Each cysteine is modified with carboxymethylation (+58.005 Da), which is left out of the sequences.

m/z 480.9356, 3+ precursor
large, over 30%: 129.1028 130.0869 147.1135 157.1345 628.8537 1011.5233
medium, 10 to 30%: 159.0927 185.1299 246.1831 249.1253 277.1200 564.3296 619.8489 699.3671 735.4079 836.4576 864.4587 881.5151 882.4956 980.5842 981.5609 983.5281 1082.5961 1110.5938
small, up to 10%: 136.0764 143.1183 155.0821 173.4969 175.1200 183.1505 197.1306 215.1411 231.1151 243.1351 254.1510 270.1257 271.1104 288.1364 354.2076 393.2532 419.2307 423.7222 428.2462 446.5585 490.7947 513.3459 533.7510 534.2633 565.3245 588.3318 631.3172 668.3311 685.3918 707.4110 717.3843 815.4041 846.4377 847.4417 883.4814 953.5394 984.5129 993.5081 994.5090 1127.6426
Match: ALEFVARNFFVK
Match confidence: 0.99
Mods: none | Monoisotopic mass: 1439.7925 Da | Precursor mass error: -5.2 ppm | Cleavages seen: 8 of 11 | Stretches of unproven order: A6-F9
Explained peaks: 129.10 = y1-H2O, 130.09 = y1-NH3, 147.11 = y1, 157.13 = a2, 185.13 = b2, 197.13 = y3 2+, 215.14 = internal LE-CO, 243.14 = internal LE, 246.18 = y2, 249.13 = internal EF-CO, 277.12 = internal EF, 393.25 = y3, 490.79 = y8 2+, 564.33 = y9 2+, 619.85 = y10-H2O 2+, 628.85 = y10 2+, 685.39 = y11 2+, 881.52 = y7, 883.48 = b8-H2O, 980.58 = y8, 1127.64 = y9

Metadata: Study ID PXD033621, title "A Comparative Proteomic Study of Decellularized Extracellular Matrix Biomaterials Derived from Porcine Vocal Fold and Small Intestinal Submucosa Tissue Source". Derived from Sus scrofa. Sample conditions: material: vocal fold; treatment: decellularized. Proteolysis: trypsin. Measurements were performed with Orbitrap Fusion as the instrument.